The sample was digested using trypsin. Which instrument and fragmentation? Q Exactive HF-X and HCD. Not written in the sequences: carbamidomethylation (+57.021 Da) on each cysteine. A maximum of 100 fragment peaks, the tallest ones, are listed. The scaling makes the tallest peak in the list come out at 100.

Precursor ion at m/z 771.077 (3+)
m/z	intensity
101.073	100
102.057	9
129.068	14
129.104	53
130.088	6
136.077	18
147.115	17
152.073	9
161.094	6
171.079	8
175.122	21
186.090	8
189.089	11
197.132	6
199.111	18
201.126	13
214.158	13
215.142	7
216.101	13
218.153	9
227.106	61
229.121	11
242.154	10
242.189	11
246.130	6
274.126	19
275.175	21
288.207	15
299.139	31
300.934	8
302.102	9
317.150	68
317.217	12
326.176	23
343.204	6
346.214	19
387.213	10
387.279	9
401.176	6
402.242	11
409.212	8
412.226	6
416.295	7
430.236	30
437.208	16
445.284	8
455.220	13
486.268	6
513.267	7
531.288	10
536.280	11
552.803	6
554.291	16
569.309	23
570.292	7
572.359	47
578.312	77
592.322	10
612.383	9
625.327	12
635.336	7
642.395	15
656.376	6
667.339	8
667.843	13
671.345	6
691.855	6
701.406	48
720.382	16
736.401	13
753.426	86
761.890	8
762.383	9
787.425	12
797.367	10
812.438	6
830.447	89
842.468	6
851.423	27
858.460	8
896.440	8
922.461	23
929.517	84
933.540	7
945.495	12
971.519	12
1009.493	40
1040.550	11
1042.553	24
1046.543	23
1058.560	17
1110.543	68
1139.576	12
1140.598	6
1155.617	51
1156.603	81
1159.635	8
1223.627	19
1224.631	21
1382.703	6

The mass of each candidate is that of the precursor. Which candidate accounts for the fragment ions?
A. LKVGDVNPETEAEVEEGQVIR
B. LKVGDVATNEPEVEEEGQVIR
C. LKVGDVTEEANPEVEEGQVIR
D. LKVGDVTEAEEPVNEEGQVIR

Answer: C
Matched fragment ions of the b and y series: 12 for A, 9 for B, 19 for C and 12 for D.

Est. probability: 99%
Fragment annotation:
101.073,imm(Q)
830.447,y7
929.517,y8
1156.603,b11
578.312,y10++
1155.617,y10
701.406,y6
572.359,y5
1042.553,b10
326.176,internal PEV
569.309,y10-H2O++
175.122,y1
1058.560,y9
288.207,y2
455.220,internal PEVE
971.519,b9
1139.576,b11-NH3
1040.550,y9-H2O
242.189,b2
387.279,y3
102.057,imm(E)
612.383,b6
570.292,b11-NH3++
635.336,y11++
513.267,b10-NH3++
842.468,b8
812.438,y7-H2O
691.855,b13++
1382.703,b13
486.268,b9++
Looks chimeric with: TSQITSAMQM(+15.99)VAGAK, charge 2, m/z 770.38; its peaks: y1 147.115, b2 189.089, y2 218.153, y3 275.175, b3 317.150, y4 346.214, b4 430.236, y5 445.284, b5 531.288, y6 592.322, y7 720.382, y8 851.423, y9 922.461, y10 1009.493, y11 1110.543, y12 1223.627